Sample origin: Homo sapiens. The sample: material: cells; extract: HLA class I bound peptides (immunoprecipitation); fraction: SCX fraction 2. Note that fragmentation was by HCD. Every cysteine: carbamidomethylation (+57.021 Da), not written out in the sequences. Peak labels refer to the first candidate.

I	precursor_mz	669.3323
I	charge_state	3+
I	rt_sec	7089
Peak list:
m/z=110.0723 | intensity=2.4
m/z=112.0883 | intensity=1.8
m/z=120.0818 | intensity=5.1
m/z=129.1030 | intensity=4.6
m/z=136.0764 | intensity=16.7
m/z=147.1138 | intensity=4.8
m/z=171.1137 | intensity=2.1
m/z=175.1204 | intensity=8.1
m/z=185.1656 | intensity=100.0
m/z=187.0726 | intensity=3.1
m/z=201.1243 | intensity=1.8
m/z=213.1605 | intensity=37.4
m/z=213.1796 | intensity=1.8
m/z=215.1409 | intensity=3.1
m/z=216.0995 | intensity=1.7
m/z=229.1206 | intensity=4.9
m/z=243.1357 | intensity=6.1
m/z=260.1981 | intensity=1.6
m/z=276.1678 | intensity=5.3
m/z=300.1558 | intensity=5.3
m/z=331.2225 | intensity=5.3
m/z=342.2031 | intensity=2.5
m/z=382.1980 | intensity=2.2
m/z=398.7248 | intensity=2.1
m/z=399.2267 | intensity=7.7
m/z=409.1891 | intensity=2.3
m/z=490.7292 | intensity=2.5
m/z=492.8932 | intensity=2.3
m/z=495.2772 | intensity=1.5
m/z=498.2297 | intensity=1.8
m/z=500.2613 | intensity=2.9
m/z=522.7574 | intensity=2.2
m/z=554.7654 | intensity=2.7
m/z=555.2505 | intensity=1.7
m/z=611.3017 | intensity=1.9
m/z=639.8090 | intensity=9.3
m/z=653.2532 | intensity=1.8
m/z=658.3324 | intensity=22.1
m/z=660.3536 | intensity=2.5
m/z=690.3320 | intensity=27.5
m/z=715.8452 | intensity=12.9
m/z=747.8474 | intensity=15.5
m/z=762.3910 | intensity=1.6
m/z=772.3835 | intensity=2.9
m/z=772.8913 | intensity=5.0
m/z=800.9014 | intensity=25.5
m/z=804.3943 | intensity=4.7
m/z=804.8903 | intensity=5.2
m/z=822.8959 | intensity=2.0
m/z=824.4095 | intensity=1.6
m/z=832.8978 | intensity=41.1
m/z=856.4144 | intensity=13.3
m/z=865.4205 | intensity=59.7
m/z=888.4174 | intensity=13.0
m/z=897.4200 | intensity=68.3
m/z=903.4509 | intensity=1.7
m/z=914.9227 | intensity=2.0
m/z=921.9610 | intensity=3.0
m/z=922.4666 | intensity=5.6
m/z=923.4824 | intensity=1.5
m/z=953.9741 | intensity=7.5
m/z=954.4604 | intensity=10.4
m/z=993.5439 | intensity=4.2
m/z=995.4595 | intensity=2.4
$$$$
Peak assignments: 175.12 [y1 +R], 331.22 [y2 +R], 490.73 [y8(2+)], 554.77 [y9(2+) +Q], 611.30 [y10(2+) +L], 639.81 [y11(2+) +G], 690.33 [y12(2+) +T], 747.85 [y13(2+) +D], 804.39 [y14(2+) +L], 832.90 [y15(2+) +G], 897.42 [y16(2+) +E], 953.97 [y17(2+) +I], 213.16 [b2 +VI], 342.20 [b3 +E], 399.23 [b4 +G], 500.26 [y4-NH3], 522.76 [y9-CH4SO(2+)], 658.33 [y12-CH4SO(2+)], 715.85 [y13-CH4SO(2+)], 800.90 [y15-CH4SO(2+)], 865.42 [y16-CH4SO(2+)], 888.42 [y16-H2O(2+)], 921.96 [y17-CH4SO(2+)], 185.17 [a2], 171.11 [internal-GL], 187.07 [internal-EG], 201.12 [internal-LD-CO], 215.14 [internal-IE-CO], 229.12 [internal-LD], 243.14 [internal-IE], 300.16 [internal-IEG], 112.09 [R-NH3 immonium], 804.89 [y14(2+)+i], 922.47 [y17-CH4SO(2+)+i]
Putative IDs: {"VIEGLDTGLQGM(+15.99)CVGERR": "99%"}
Modifications: oxidation on M12; Calculated monoisotopic mass: 2004.9721 Da; Share of listed intensity explained: 83%; Protein: Peptidyl-prolyl cis-trans isomerase FKBP10 (FKBP10, Q96AY3); Position in protein: 435-452; Stretches of unproven order: G11-E16